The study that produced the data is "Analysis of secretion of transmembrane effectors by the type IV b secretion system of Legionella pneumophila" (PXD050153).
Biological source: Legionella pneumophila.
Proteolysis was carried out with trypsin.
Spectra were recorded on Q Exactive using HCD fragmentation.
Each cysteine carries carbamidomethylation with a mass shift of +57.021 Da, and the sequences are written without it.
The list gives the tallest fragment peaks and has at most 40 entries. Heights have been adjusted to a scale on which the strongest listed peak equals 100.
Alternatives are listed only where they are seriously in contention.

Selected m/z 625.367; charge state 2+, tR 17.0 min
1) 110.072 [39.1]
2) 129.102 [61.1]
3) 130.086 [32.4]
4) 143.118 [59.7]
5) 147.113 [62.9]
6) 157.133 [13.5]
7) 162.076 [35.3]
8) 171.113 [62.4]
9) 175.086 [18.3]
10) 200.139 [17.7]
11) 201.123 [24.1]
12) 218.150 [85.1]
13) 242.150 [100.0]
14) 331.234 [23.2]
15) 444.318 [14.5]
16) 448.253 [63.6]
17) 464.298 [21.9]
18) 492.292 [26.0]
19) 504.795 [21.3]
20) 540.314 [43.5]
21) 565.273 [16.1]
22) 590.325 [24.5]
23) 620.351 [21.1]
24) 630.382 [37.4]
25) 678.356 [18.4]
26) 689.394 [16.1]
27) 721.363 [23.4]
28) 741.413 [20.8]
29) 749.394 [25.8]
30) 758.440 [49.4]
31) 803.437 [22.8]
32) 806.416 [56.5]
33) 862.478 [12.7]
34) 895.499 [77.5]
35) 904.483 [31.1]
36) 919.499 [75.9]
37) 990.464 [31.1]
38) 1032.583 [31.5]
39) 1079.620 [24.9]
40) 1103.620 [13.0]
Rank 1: AVALHQGEIIAK [firm, 99%]
Modified residues: none
Chemical formula: C56H96N16O16
Bonds covered: 9 of 11
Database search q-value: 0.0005
Precursor neutral mass: 1248.719 Da
Labelled peaks:
1) 110.072 [39.1] <imm(H)>
2) 129.102 [61.1] <y1-H2O>
3) 130.086 [32.4] <y1-NH3>
4) 143.118 [59.7] <a2>
5) 147.113 [62.9] <y1>
6) 157.133 [13.5] <n/a>
7) 162.076 [35.3] <n/a>
8) 171.113 [62.4] <b2>
9) 175.086 [18.3] <n/a>
10) 200.139 [17.7] <y2-H2O>
11) 201.123 [24.1] <y2-NH3>
12) 218.150 [85.1] <y2>
13) 242.150 [100.0] <b3>
14) 331.234 [23.2] <y3>
15) 444.318 [14.5] <y4>
16) 448.253 [63.6] <y8^2+>
17) 464.298 [21.9] <a5>
18) 492.292 [26.0] <b5>
19) 504.795 [21.3] <y9^2+>
20) 540.314 [43.5] <y10^2+>
21) 565.273 [16.1] <n/a>
22) 590.325 [24.5] <n/a>
23) 620.351 [21.1] <b6>
24) 630.382 [37.4] <y6>
25) 678.356 [18.4] <n/a>
26) 689.394 [16.1] <n/a>
27) 721.363 [23.4] <n/a>
28) 741.413 [20.8] <y7-NH3>
29) 749.394 [25.8] <n/a>
30) 758.440 [49.4] <y7>
31) 803.437 [22.8] <n/a>
32) 806.416 [56.5] <b8>
33) 862.478 [12.7] <n/a>
34) 895.499 [77.5] <y8>
35) 904.483 [31.1] <n/a>
36) 919.499 [75.9] <b9>
37) 990.464 [31.1] <n/a>
38) 1032.583 [31.5] <b10>
39) 1079.620 [24.9] <y10>
40) 1103.620 [13.0] <b11>